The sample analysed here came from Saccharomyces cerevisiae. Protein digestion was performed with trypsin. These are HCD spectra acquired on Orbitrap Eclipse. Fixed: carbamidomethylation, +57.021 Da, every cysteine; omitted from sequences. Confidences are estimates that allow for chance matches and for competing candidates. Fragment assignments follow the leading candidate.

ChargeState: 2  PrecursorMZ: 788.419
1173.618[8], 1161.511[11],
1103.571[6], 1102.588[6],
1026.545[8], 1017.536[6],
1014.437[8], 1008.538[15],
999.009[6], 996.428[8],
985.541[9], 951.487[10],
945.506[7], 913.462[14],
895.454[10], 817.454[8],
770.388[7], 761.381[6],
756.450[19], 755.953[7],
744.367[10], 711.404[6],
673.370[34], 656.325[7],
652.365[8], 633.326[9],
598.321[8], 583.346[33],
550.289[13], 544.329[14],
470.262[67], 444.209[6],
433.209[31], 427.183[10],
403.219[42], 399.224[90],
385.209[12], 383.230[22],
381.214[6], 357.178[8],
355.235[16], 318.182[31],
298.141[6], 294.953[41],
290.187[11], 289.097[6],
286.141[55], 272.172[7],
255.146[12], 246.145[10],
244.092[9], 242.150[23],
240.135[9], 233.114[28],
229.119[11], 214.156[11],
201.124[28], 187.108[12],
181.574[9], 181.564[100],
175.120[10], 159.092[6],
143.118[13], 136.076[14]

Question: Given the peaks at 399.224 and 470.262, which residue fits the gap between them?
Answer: The gap comes to 71.038. The residue that fits is alanine (A), residue mass 71.037.

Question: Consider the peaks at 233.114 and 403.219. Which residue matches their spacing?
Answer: The observed gap, 170.105, agrees with the residue mass of lysine (K) with acetylation, 170.106.

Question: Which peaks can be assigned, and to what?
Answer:
143.118,imm K(ac)
201.124,a(2)+
229.119,b(2)+
233.114,y(2)+
355.235,internal IK[Acetyl]A
357.178,internal LQD
381.214,b(3)-H2O+
385.209,y(3)-H2O+
399.224,b(3)+
403.219,y(3)+
433.209,internal FK[Acetyl]D
444.209,internal LQDS
470.262,b(4)+
550.289,y(4)+
583.346,b(5)+
711.404,b(6)+
895.454,b(8)-H2O+
913.462,b(8)+
1008.538,b(9)-H2O+
1026.545,b(9)+
1173.618,b(10)+

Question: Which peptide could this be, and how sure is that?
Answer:
* DIK[Acetyl]ALQDSLFK[Acetyl]DV	90%